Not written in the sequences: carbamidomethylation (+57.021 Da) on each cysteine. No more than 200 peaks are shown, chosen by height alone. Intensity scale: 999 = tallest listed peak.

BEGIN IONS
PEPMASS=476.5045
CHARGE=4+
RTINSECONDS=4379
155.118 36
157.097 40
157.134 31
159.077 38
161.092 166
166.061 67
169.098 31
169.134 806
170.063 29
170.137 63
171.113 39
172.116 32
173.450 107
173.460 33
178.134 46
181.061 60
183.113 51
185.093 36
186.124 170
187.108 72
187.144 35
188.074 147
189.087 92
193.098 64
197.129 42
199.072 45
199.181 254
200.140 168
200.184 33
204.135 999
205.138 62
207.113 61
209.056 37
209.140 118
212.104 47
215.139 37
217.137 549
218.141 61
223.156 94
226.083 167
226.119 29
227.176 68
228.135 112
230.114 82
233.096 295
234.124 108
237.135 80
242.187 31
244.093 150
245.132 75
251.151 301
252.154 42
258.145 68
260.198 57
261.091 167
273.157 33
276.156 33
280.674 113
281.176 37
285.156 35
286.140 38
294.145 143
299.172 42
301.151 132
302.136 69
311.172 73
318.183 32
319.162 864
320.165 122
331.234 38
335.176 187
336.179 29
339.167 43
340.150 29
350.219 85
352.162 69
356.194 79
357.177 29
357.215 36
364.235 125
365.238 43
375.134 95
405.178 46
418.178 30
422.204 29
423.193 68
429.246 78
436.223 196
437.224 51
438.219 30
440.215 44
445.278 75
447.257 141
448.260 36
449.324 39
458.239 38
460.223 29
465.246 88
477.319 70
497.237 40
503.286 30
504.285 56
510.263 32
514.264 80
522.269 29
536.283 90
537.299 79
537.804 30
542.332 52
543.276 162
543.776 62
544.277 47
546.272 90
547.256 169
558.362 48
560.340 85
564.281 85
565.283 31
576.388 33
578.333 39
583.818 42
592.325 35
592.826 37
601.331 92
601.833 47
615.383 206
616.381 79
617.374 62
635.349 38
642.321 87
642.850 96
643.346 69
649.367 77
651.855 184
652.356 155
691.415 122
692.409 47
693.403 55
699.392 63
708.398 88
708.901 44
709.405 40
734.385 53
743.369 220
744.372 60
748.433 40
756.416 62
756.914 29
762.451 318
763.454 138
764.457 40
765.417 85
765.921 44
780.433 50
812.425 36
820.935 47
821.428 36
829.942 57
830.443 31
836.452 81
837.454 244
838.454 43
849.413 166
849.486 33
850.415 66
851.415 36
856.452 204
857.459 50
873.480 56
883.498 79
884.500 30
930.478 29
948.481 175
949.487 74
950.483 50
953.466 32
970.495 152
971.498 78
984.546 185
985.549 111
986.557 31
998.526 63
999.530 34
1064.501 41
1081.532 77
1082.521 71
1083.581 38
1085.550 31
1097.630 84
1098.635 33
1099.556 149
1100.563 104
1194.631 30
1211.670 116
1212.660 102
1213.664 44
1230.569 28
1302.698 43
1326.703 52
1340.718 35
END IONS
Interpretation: IMENLTQIREDIKN[Deamidated]GK
Confidence: 0.99
Close rivals: none
Mods: deamidation on N14
Molecular formula: C80H139N23O28S
Theoretical neutral mass: 1901.9881 Da
Precursor mass error: +0.4 ppm
Intensity explained: 30%
Bonds covered: 10 of 15
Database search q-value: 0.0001
Observed mass: 1901.989 Da
What each peak is:
186.124  y2-H2O+
187.108  y2-NH3+
204.135  y2+
205.138  y2+ M+1
217.137  a2+
218.141  a2+ M+1
245.132  b2+
280.674  y5++
281.176  y5++ M+1
301.151  y3-H2O+
302.136  y3-NH3+
319.162  y3+
320.165  y3+ M+1
339.167  int(ENL-H2O)
357.177  int(ENL)
357.215  int(DIK)
375.134  int(MEN)
429.246  y4-H2O+
447.257  y4+
448.260  y4+ M+1
514.264  int(IRED)
537.299  y9++
537.804  y9++ M+1
560.340  y5+
592.325  y10-H2O++
592.826  y10-H2O++ M+1
601.331  y10++
601.833  y10++ M+1
642.850  y11-H2O++
643.346  y11-H2O++ M+1
651.855  y11++
652.356  y11++ M+1
699.392  y12-H2O++
708.398  y12++
708.901  y12++ M+1
709.405  y12++ M+2
756.416  y13-H2O++
756.914  y13-H2O++ M+1
765.417  y13++
765.921  y13++ M+1
820.935  y14-H2O++
829.942  y14++
830.443  y14++ M+1
1302.698  y11+

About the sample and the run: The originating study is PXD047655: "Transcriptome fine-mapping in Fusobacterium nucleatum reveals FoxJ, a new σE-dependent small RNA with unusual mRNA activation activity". Sample source (organism): Fusobacterium nucleatum subsp. nucleatum ATCC 23726. Recorded for this sample: strain: ATCC 23726; material: cells; genome: NZ_CP028109.1. Cleavage enzyme: trypsin. Precursors were fragmented using HCD; instrument: Orbitrap Fusion.